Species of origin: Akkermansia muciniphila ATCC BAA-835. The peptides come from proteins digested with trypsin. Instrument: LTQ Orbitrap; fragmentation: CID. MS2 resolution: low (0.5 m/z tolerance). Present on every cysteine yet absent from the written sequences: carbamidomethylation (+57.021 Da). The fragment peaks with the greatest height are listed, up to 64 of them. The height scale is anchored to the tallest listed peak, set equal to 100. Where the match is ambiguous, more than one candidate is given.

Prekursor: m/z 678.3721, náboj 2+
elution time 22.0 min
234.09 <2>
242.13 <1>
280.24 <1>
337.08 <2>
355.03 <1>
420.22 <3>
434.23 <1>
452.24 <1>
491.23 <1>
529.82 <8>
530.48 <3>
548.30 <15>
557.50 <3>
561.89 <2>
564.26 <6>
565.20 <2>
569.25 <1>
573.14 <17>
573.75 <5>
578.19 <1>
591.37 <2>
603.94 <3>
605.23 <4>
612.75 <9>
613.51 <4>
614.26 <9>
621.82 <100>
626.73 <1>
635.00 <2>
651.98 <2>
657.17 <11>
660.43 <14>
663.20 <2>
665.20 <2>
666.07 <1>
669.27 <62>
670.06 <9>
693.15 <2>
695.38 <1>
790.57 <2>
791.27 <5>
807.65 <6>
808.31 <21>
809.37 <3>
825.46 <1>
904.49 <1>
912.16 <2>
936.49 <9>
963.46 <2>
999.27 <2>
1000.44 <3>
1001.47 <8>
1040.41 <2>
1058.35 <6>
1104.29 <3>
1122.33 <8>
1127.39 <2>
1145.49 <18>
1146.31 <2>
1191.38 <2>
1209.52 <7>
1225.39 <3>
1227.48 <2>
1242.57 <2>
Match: IPSGPIQDKWSK (0.99)
Elemental formula: C62H98N16O18; Monoisotopic mass: 1354.7245 Da; Precursor mass error: +3.8 ppm; Cleavages seen: 10 of 11; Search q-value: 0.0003; Protein match: succinate dehydrogenase (Amuc_0985, B2UQS9); Order taken from the database: P5-I6
Peak assignments: 234.09 is y2 | 420.22 is y3 | 529.82 is y9++ | 548.30 is y4 | 565.20 is b6 | 573.14 is y10++ | 605.23 is b11++ | 612.75 is y11-H2O++ | 621.82 is y11++ | 663.20 is y5 | 669.27 is parent-H2O++ | 808.31 is b8 | 809.37 is b8 iso1 | 936.49 is b9 | 1001.47 is y8 | 1058.35 is y9 | 1145.49 is y10 | 1146.31 is y10 iso1 | 1209.52 is b11 | 1242.57 is y11